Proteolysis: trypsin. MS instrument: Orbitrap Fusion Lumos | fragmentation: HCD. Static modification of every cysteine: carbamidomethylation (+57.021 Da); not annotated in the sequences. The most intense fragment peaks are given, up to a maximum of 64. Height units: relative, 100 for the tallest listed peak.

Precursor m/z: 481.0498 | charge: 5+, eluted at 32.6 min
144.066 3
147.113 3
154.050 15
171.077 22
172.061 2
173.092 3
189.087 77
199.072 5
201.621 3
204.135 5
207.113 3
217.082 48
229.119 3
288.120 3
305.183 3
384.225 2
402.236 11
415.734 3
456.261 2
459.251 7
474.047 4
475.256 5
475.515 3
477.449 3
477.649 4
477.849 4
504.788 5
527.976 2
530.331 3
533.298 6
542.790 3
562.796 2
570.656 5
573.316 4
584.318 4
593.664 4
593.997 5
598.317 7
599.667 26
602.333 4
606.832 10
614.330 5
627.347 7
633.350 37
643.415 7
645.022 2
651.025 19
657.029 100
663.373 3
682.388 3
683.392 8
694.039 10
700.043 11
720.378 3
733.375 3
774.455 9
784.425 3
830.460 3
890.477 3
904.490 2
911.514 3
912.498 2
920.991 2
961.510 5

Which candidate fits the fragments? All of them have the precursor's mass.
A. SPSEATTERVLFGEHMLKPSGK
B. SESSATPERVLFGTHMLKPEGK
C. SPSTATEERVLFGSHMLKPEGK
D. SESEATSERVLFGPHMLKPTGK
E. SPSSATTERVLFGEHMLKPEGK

D, peptide SESEATSERVLFGPHMLKPTGK. Matched b and y ions per candidate: 3 for A, 5 for B, 3 for C, 21 for D and 3 for E.

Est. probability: 0.99
Assigned peaks: 147.113 is y1 | 173.092 is internal AT | 189.087 is a2 | 199.072 is b2-H2O | 201.621 is y4^2+ | 204.135 is y2 | 217.082 is b2 | 288.120 is internal SEA | 305.183 is y3 | 384.225 is y4-H2O | 402.236 is y4 | 456.261 is y8^2+ | 477.449 is parent-H2O^5+ | 477.649 is parent-NH3^5+ | 477.849 is parent-NH3^5+ isotope | 504.788 is y9^2+ | 530.331 is y5 | 533.298 is y10^2+ | 570.656 is y15^3+ | 598.317 is y11-NH3^2+ | 599.667 is y16^3+ | 606.832 is y11^2+ | 633.350 is y17^3+ | 643.415 is y6 | 657.029 is y18^3+ | 663.373 is y12^2+ | 700.043 is y19^3+ | 733.375 is b20^3+ | 774.455 is y7 | 890.477 is y16-NH3^2+ | 911.514 is y8